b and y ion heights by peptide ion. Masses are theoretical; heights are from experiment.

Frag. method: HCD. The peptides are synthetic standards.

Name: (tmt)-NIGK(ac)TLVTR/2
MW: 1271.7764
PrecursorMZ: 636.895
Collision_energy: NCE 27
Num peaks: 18
175.119 100 y1
276.167 15 y2
342.716 7 b4++
344.213 72 b1
393.240 18 b5++
457.297 36 b2
488.319 7 y4
499.316 10 b7++
514.319 10 b3
549.840 19 b8++
684.424 13 b4
759.472 5 y6
785.472 16 b5
816.494 29 y7
898.556 16 b6
929.578 21 y8
997.624 19 b7
1098.672 19 b8

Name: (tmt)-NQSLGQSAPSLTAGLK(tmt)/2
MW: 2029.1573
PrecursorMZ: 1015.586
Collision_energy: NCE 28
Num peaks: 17
344.213 29 b1
376.276 100 y1
472.272 33 b2
489.360 21 y2
546.381 68 y3
559.304 47 b3
617.418 54 y4
672.388 79 b4
718.466 45 y5
729.409 27 b5
857.468 73 b6
944.500 68 b7
1086.672 51 y9
1173.704 54 y10
1312.706 28 b11
1358.784 44 y12
1484.791 27 b13

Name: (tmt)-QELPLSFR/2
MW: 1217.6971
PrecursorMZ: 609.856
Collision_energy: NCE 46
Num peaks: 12
175.119 54 y1
322.187 6 y2
358.229 35 b1
409.219 6 y3
487.271 100 b2
522.303 3 y4
600.355 58 b3
619.356 19 y5
697.408 8 b4
732.440 15 y6
810.492 4 b5
861.483 5 y7

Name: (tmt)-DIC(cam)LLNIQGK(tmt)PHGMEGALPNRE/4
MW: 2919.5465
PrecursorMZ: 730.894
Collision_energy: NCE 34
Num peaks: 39
148.060 1 y1
304.162 2 y2
345.197 10 b1
458.281 16 b2
515.257 19 y4
574.637 2 y14+++
605.785 4 y11++
616.690 3 b12+++
617.323 3 y15+++
618.312 50 b3
628.341 6 y5
635.698 4 b13+++
654.312 4 y12++
655.018 4 y16+++
679.378 2 b14+++
693.032 3 y17+++
699.378 3 y6
722.392 3 b15+++
731.396 100 b4
741.399 3 b16+++
756.400 16 y7
765.078 3 b17+++
807.476 11 b10++
832.941 2 y13++
844.480 19 b5
861.451 20 y14++
885.442 9 y8
924.532 1 b12++
925.481 13 y15++
958.523 19 b6
982.023 6 y16++
1016.483 4 y9
1018.563 1 b14++
1039.044 8 y17++
1071.607 2 b7
1073.504 13 y10
1095.586 2 y18++
1210.563 3 y11
1307.616 11 y12

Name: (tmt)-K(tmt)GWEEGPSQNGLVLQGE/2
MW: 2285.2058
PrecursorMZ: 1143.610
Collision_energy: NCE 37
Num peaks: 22
148.060 4 y1
205.082 1 y2
333.140 4 y3
446.225 1 y4
587.428 19 b1
644.450 6 b2
665.364 15 b8++
715.398 14 y7
729.393 23 b9++
786.415 46 b10++
814.925 100 b11++
830.529 8 b3
871.467 38 b12++
921.002 12 b13++
959.571 18 b4
977.544 1 b14++
1088.614 17 b5
1145.635 14 b6
1329.720 3 b8
1457.779 2 b9
1571.822 2 b10
1628.843 3 b11

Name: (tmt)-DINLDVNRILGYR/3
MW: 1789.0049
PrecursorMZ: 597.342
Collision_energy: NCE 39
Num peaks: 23
175.119 29 y1
338.182 2 y2
345.197 18 b1
389.240 2 y6++
395.204 11 y3
446.262 3 y7++
458.281 12 b2
495.796 100 y8++
508.288 16 y4
553.309 3 y9++
572.324 30 b3
585.327 15 b8++
609.851 3 y10++
621.372 16 y5
641.869 3 b9++
666.873 4 y11++
685.408 8 b4
698.411 6 b10++
723.415 22 y12++
726.922 15 b11++
800.435 47 b5
808.454 10 b12++
899.504 4 b6